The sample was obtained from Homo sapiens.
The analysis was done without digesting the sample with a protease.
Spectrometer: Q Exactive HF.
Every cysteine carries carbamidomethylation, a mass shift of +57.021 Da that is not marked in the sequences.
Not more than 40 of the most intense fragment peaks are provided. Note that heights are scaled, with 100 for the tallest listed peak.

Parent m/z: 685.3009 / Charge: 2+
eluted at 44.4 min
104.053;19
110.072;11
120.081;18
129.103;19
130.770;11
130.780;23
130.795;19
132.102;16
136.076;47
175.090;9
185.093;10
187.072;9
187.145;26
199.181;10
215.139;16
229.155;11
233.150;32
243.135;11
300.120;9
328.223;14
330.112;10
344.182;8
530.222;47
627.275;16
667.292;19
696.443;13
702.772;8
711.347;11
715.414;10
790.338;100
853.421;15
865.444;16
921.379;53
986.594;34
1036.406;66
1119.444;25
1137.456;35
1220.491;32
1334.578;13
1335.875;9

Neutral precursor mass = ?
1368.587 Da, i.e. (m/z − 1.00728) × 2.

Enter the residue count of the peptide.
11 residues long.

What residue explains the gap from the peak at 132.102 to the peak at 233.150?
Observed 101.048, residue mass 101.048, matched to threonine (T).

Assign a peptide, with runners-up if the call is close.
REEDPYMDTTL [99%]

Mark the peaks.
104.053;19 [imm M]
110.072;11 [?]
120.081;18 [?]
129.103;19 [?]
130.770;11 [?]
130.780;23 [?]
130.795;19 [?]
132.102;16 [y1]
136.076;47 [imm Y]
175.090;9 [?]
185.093;10 [?]
187.072;9 [?]
187.145;26 [?]
199.181;10 [?]
215.139;16 [y2-H2O]
229.155;11 [?]
233.150;32 [y2]
243.135;11 [?]
300.120;9 [?]
328.223;14 [?]
330.112;10 [?]
344.182;8 [?]
530.222;47 [b4]
627.275;16 [b5]
667.292;19 [?]
696.443;13 [?]
702.772;8 [?]
711.347;11 [?]
715.414;10 [?]
790.338;100 [b6]
853.421;15 [?]
865.444;16 [?]
921.379;53 [b7]
986.594;34 [?]
1036.406;66 [b8]
1119.444;25 [b9-H2O]
1137.456;35 [b9]
1220.491;32 [b10-H2O]
1334.578;13 [?]
1335.875;9 [?]

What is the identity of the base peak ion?
m/z 790.338 is identified as b6, representing the first 6 residues (REEDPY), charge 1+.

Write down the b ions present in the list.
b4, b5, b6, b7, b8 and b9.